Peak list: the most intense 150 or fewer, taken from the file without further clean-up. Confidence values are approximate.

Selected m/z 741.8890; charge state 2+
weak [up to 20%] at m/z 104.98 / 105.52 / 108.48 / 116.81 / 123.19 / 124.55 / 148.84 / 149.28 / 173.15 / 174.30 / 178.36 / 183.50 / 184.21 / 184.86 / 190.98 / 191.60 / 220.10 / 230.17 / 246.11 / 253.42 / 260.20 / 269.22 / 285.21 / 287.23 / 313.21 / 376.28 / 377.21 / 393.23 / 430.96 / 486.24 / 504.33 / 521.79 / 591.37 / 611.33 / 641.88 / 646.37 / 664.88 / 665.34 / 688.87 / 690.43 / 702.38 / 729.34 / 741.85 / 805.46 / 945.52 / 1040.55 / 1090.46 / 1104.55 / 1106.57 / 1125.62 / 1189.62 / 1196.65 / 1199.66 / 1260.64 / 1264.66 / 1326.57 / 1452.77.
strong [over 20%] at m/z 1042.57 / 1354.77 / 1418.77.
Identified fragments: 376.28 is y1, 504.33 is y3, 591.37 is y4, 690.43 is y5, 805.46 is y6, 1106.57 is y9, 377.21 is b1, 945.52 is y8-CH4SO, 1042.57 is y9-CH4SO, 729.34 is b5-CH4SO, 230.17 is cleaved tag
Best candidate: (tmt)-M(ox)PGM(ox)DVSGAK(tmt), near certain, 99%
Mods: a TMT 6/10/11-plex tag on the N-terminus, oxidation on M1, oxidation on M4 and a TMT 6/10/11-plex tag on K10
Mass error: +0.7 ppm
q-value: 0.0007
Taxon: Canis lupus
Neutral mass: 1481.763 Da
Order not shown by the fragments: P2-M4, G8-A9

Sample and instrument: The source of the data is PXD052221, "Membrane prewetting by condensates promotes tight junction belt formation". The sample is from Canis lupus familiaris. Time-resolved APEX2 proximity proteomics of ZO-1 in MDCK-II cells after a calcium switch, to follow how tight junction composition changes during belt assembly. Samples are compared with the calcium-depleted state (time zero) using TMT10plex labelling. Sample conditions: strain: MDCK-II. Enzyme used for proteolysis: trypsin. These spectra were measured on Orbitrap Fusion Lumos.